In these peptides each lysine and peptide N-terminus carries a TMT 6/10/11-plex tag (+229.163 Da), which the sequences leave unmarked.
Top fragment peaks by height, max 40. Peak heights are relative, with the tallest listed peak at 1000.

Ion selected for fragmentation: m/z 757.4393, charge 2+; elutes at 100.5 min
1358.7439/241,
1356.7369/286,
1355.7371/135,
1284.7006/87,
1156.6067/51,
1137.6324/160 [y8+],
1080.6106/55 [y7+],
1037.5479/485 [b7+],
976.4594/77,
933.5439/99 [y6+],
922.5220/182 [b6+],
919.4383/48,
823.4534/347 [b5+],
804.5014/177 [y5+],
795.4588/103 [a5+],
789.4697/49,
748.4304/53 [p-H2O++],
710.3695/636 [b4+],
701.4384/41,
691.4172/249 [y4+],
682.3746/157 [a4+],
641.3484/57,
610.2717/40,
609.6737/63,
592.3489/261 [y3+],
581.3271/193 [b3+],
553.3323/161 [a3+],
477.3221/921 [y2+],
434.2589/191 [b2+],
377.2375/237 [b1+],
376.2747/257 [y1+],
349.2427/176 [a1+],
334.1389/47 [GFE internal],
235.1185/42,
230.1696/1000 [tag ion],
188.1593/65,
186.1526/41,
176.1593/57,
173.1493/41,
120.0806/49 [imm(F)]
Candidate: FGFEIVDTK
How sure: 99%
PTMs: only the fixed ones; Mass error: +3.1 ppm; Matched intensity: 81%; Cleavages seen: 8 of 8; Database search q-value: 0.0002; Protein match: Probable N-acetyltransferase san (san, Q9NHD5); Protein positions: 127-135; Protein's organism: Drosophila melanogaster; Neutral mass: 1512.864 Da; Stretches of unproven order: none

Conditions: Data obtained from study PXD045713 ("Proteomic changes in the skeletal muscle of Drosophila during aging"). Biological source: Drosophila melanogaster. Sample details: run type: fraction series; strain: w1118; material: thorax (skeletal muscle), male; mixed conditions: age 1 week and 8 weeks; fraction: 2. Protease used: trypsin. Which instrument and fragmentation? Orbitrap Fusion and HCD.